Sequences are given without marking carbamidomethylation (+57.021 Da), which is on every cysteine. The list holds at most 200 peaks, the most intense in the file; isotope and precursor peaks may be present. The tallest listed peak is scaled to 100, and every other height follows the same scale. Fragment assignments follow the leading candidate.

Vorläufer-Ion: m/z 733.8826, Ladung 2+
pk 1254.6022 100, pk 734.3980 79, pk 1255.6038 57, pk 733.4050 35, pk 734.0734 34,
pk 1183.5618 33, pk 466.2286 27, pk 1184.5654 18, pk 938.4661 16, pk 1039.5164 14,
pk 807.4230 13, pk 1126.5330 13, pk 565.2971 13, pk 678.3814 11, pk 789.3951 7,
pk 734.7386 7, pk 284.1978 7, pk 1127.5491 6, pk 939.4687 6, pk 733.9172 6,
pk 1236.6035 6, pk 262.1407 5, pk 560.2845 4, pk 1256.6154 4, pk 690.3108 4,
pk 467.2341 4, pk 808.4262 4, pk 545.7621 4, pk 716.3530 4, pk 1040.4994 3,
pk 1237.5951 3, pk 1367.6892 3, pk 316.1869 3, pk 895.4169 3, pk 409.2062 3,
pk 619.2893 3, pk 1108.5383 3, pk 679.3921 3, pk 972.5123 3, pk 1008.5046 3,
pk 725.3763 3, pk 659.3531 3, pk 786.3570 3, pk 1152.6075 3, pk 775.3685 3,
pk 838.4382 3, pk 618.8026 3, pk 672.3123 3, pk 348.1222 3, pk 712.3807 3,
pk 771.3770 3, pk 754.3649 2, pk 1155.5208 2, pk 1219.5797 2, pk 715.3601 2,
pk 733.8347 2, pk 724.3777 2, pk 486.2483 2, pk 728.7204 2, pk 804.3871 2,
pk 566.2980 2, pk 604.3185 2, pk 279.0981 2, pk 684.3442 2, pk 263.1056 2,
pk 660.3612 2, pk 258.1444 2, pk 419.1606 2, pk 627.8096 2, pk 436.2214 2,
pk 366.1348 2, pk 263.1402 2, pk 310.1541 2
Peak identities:
262.14	y2 +DK
409.21	y3 +F
466.23	y4 +G
565.30	y5 +V
678.38	y6 +L
807.42	y7 +E
938.47	y8 +M
1039.52	y9 +T
1126.53	y10 +S
1183.56	y11 +G
1254.60	y12 +A
627.81	y12++
1367.69	y13 +I
684.34	y13++
284.20	b3 +VIA
789.40	b8
1108.54	y10-H2O
1236.60	y12-H2O
618.80	y12-H2O++
619.29	y12-NH3++
771.38	b8-H2O
725.38	parent-NH3++
467.23	y4 isotope
566.30	y5 isotope
808.43	y7 isotope
939.47	y8 isotope
1184.57	y11 isotope
1255.60	y12 isotope
1256.62	y12 2nd isotope
Potential peptides:
1. VIAGSTMELVGFDK, 0.99
Mods: none
Molecular formula: C65H107N15O21S
Theoretical neutral mass: 1465.7487 Da
Mass error: +1.3 ppm
Explained intensity: 59%
Measured neutral mass: 1465.751 Da
Residues whose order the peaks leave open: D13-K14

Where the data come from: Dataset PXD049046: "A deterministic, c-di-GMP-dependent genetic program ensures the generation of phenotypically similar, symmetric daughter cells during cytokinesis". In terms of species, the sample is from Myxococcus xanthus. Cells with biotin 100 µM and cephalexin 35 µg/ml for 4 h; RIPA lysis, streptavidin bead enrichment, on-bead trypsin digest, C18 desalting; nanoLC C18 40 min gradient, Orbitrap Exploris 480, data-dependent acquisition. Experimental condition: material: cells; treatment: biotin 100 µM and cephalexin 35 µg/ml; time: 4 h; medium: 1% CTT liquid medium; extract: streptavidin enrichment of biotinylated proteins, on-bead tryptic digest. Digestion was done with trypsin. Mass spectrometer: Orbitrap Exploris 480. Fragmentation method: HCD.